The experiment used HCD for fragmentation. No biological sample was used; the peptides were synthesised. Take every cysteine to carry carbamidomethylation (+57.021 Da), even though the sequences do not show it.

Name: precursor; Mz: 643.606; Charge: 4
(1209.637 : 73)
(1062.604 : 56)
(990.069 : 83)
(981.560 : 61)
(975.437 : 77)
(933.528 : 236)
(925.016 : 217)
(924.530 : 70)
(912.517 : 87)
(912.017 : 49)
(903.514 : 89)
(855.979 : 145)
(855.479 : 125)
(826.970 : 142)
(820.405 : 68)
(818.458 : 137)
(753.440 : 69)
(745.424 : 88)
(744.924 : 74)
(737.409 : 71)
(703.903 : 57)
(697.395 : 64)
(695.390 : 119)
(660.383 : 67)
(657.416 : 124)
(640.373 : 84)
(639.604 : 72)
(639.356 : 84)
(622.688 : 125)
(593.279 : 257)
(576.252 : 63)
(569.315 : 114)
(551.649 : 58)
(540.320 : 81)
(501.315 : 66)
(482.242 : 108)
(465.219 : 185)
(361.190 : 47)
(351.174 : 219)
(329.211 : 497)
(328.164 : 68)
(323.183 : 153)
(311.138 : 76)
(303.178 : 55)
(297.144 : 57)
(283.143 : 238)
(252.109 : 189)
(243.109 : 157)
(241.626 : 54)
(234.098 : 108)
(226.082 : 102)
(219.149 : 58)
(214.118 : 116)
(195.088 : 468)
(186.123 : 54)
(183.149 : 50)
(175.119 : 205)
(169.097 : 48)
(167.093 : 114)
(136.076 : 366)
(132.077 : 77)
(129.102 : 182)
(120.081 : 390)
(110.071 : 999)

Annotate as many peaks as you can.
175.119 = y1+ +R; 303.178 = y2+ +Q; 657.416 = y5+ +VVR; 329.211 = y5++; 540.320 = y9++; 703.903 = y12++ +NGR; 753.440 = y13++ +V; 826.970 = y14++ +F; 551.649 = y14+++; 933.528 = y17++ +GGV; 622.688 = y17+++; 990.069 = y18++ +L; 660.383 = y18+++; 195.088 = b2+ +HG; 252.109 = b3+ +G; 351.174 = b4+ +V; 465.219 = b5+ +N; 593.279 = b6+ +Q; 297.144 = b6++; 820.405 = b9+ +LGG; 1062.604 = y9-NH3+; 695.390 = y12-NH3++; 744.924 = y13-NH3++; 818.458 = y14-NH3++; 924.530 = y17-H2O++; 925.016 = y17-NH3++; 981.560 = y18-NH3++; 234.098 = b3-H2O+; 576.252 = b6-NH3+; 167.093 = a2+; 323.183 = a4+; 186.123 = internal VN-CO; 214.118 = internal VN; 243.109 = internal NQ; 328.164 = internal GGVN; 110.071 = imm. H; 120.081 = imm. F; 745.424 = y13-NH3++ isotope

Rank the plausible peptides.
1. HGGVNQLGGVFVNGRPLPDVVRQR (confidence 99%)

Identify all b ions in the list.
b2, b3, b4, b5, b6 and b9.

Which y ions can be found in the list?
y1, y2, y5, y9, y12, y13, y14, y17 and y18.

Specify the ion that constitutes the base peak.
You are looking at imm. H at m/z 110.071, which corresponds to the immonium ion of histidine.

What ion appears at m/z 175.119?
The signal at m/z 175.119 is annotated y1+: the last residue (R), charge 1+.